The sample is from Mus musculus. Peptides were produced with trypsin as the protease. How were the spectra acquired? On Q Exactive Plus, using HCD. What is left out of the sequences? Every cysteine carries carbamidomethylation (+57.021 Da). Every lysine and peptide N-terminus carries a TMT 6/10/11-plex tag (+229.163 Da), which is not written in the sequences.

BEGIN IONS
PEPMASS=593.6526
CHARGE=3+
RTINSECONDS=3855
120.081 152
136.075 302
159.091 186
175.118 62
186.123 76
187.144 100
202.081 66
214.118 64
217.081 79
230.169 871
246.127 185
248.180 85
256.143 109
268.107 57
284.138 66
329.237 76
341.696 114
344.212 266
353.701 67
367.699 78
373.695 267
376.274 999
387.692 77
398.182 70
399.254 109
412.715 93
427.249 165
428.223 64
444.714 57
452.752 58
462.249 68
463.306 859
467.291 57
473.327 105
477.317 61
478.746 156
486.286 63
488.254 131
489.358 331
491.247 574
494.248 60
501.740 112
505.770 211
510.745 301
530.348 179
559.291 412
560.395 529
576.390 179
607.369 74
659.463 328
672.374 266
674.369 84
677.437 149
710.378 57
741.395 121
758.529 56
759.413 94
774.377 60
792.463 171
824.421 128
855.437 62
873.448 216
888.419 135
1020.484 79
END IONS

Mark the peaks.
376.27 [y1 +K], 463.31 [y2 +S], 576.39 [y3 +L], 677.44 [y4 +T], 792.46 [y5 +D], 344.21 [b1 +N], 491.25 [b2 +M[Oxidation]], 774.38 [b4 +PW], 888.42 [b5 +N], 427.25 [b2-CH4SO], 710.38 [b4-CH4SO], 824.42 [b5-CH4SO], 398.18 [internal PWN], 159.09 [imm. W], 230.17 [tag ion]

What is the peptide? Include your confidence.
* NM[Oxidation]PWNVDTLSK, probability 0.99

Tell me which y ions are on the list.
y1, y2, y3, y4 and y5.

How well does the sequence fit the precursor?
Referenced to the computed m/z of 593.6552, the error is -4.4 ppm.

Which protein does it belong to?
Hsp90 co-chaperone Cdc37 (Cdc37, Q61081), residues 112 to 122.